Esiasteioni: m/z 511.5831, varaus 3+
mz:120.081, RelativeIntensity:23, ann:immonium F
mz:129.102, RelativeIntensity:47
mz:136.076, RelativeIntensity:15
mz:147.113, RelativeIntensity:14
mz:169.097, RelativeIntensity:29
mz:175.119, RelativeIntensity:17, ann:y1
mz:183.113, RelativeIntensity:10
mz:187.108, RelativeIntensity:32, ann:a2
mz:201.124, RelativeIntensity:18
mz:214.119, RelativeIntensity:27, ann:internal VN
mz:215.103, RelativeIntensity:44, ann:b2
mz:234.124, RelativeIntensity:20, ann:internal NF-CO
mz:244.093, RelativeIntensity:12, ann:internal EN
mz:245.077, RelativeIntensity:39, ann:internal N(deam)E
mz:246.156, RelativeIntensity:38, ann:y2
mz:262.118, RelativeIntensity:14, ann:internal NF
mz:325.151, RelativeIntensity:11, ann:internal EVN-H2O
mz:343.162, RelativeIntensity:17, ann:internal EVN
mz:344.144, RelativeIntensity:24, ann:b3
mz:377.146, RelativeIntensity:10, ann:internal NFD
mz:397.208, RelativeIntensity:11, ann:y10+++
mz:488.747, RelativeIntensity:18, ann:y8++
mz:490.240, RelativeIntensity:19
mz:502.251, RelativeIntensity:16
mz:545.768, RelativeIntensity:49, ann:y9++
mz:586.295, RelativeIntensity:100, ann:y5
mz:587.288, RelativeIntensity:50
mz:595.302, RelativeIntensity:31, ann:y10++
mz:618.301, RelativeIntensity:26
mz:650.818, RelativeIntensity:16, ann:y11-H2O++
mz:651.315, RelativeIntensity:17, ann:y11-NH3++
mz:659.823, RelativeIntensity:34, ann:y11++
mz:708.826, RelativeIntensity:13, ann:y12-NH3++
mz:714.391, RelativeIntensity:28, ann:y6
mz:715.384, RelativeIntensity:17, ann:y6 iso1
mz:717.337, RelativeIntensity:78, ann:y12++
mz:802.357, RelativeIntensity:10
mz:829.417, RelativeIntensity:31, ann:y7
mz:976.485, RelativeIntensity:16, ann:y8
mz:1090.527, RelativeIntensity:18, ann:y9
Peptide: VN(deam)EVNFDKPENAR (very likely, 90%)
Elemental formula: C65H101N19O24
Monoisotopic mass: 1531.7267 Da
Error: +0.5 ppm
Cleavages seen: 10 of 12
Protein: Transcription termination factor Rho (rho, A0A6L9JM28)
Measured neutral mass: 1531.727 Da
Order taken from the database: P9-N11

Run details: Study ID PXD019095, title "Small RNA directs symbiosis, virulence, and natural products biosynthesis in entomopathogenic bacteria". Derived from Photorhabdus laumondii. The digest was prepared with trypsin. The instrument used was Q Exactive.